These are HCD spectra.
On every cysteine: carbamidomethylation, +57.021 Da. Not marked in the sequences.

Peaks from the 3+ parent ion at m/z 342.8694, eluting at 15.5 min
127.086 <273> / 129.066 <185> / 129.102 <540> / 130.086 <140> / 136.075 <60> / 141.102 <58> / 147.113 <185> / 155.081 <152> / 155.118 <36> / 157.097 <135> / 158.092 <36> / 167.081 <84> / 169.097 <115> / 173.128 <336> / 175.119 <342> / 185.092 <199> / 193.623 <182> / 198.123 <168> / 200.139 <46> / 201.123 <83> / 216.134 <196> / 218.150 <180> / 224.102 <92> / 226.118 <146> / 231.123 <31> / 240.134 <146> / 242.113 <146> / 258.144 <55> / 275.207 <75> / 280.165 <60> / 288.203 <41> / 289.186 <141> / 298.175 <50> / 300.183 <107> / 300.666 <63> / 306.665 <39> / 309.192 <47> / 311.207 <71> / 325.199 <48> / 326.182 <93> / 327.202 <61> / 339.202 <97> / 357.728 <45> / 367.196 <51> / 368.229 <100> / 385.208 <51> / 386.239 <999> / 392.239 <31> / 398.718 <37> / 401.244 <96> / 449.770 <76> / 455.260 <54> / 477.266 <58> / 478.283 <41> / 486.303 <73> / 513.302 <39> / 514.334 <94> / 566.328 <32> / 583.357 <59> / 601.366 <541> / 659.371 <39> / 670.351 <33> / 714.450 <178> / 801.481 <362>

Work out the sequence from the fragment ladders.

The precursor ion at m/z 342.8694 carries charge 3+, so its neutral mass is 1025.586 Da.

y-ion series, C-terminus onward, starting at 19.018 (water plus a proton):
y1 147.113: +128.095 = K
y2 218.150: +71.037 = A
y3 289.186: +71.036 = A
y4 386.239: +97.053 = P
y5 514.334: +128.095 = K
y6 601.366: +87.032 = S
y7 714.450: +113.084 = L/I
y8 801.481: +87.031 = S
Intact peptide (MH+) less the final y ion: 225.11 = a gap, perhaps P + Q

We read the b series from the N-terminus, starting from a proton (1.007):
b? 129.066: +128.059 = a gap, perhaps Q, or A + G
b? 226.118: +97.052 = P

Reading, N- to C-terminus: <128.059>PSLSKPAAK (unresolved stretches are given as masses). Leu and Ile weigh the same, so both are written L.

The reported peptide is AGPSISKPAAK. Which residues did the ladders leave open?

128.059 = AG (calculated 128.059)
Peptide mass: 1025.587 Da (calculated).

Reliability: 99%
Ions assigned:
* 147.113 = y(1)
* 218.150 = y(2)
* 289.186 = y(3)
* 386.239 = y(4)
* 193.623 = y(4)(2+)
* 514.334 = y(5)
* 601.366 = y(6)
* 714.450 = y(7)
* 357.728 = y(7)(2+)
* 801.481 = y(8)
* 401.244 = y(8)(2+)
* 449.770 = y(9)(2+)
* 300.183 = y(9)(3+)
* 478.283 = y(10)(2+)
* 129.066 = b(2)
* 226.118 = b(3)
* 129.102 = y(1)-18
* 130.086 = y(1)-17
* 200.139 = y(2)-18
* 201.123 = y(2)-17
* 368.229 = y(4)-18
* 583.357 = y(6)-18
* 392.239 = y(8)-18(2+)
* 198.123 = a(3)
* 127.086 = internal-GP-28
* 141.102 = internal-PA-28
* 155.081 = internal-GP
* 157.097 = internal-PS-28
* 167.081 = internal-PS-18
* 169.097 = internal-PA
* 185.092 = internal-PS
* 216.134 = internal-SK
* 224.102 = internal-GPS-18
* 240.134 = internal-PAA
* 242.113 = internal-GPS
* 280.165 = internal-PSI-18
* 298.175 = internal-PSI
* 385.208 = internal-PSIS
* 513.302 = internal-PSISK